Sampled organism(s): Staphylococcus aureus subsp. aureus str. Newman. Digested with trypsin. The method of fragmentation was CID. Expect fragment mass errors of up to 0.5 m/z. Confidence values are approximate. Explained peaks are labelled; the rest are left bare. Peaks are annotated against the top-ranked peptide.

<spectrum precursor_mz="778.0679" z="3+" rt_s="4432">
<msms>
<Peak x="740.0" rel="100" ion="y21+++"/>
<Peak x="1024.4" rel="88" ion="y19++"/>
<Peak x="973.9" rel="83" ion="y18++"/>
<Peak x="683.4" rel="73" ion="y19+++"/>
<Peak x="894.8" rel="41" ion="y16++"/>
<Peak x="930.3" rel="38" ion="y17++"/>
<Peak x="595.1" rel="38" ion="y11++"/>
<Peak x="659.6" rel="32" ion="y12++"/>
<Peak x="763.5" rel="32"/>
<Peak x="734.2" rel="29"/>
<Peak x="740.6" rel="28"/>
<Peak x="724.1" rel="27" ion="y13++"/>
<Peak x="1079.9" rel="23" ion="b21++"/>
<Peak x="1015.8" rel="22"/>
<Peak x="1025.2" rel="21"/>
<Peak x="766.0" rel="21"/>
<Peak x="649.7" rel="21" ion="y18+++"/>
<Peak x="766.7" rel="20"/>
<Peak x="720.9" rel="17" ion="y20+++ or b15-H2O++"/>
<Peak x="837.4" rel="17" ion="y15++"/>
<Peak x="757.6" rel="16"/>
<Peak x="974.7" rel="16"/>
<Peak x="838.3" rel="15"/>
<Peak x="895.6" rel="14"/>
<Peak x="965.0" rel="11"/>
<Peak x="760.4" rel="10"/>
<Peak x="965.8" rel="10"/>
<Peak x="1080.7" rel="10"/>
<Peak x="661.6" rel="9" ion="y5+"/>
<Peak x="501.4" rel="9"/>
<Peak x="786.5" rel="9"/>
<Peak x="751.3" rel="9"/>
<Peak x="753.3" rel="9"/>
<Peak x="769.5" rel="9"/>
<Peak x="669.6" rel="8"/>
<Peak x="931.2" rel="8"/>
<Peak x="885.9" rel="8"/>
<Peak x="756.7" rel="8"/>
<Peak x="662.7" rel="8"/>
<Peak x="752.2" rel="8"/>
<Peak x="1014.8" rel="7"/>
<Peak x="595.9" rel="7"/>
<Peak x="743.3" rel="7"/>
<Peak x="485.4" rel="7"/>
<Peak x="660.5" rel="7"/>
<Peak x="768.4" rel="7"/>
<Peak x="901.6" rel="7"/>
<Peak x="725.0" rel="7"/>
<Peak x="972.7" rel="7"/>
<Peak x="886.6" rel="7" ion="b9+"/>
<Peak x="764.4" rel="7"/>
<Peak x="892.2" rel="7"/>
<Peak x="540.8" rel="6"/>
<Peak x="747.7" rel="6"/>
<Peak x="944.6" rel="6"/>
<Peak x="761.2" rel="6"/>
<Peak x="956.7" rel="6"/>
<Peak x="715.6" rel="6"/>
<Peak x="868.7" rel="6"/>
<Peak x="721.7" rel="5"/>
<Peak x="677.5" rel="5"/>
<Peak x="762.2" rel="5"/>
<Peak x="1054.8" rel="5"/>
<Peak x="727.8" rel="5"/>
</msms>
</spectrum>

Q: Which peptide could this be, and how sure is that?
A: DGLTSANKVEEGGLSGRPLFER
Estimated confidence: 0.99

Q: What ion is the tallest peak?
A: The peak at m/z 740.0 is y21+++: the last 21 residues (GLTSANKVEEGGLSGRPLFER), charge 3+.

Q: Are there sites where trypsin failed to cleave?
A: 1: after K8.